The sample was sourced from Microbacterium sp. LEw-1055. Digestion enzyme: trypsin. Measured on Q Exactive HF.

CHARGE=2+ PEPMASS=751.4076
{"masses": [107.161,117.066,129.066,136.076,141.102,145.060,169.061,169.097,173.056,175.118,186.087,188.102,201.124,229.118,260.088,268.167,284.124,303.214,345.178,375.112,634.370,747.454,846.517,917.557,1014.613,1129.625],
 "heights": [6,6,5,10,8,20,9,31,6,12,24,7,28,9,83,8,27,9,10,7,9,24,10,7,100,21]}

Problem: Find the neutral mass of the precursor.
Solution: Neutral mass = 2 × (m/z − 1.00728) = 1500.801 Da.

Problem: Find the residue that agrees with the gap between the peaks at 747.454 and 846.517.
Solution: They sit 99.063 apart, and that matches valine (V) (residue mass 99.068).

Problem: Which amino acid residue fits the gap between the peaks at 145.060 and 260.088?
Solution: The step is 115.028; aspartate (D) has residue mass 115.027 and matches it.

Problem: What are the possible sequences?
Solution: SGDIDPAVLFQLAR
Certainty: fairly high, 85%
Alternatives: SGDLDPAVLFQLAR - very low, 15%

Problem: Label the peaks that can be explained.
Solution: 117.07 a2 | 141.10 int PA-28 | 145.06 b2 | 169.10 int PA | 173.06 int GD | 175.12 y1 | 201.12 int DI-28 | 229.12 int DI | 260.09 b3 | 268.17 int PAV | 284.12 int DPA | 634.37 y5 | 747.45 y6 | 846.52 y7 | 917.56 y8 | 1014.61 y9 | 1129.63 y10

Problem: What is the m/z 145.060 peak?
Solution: The ion b2 gives the peak at m/z 145.060; it corresponds to the first 2 residues (SG), charge 1+.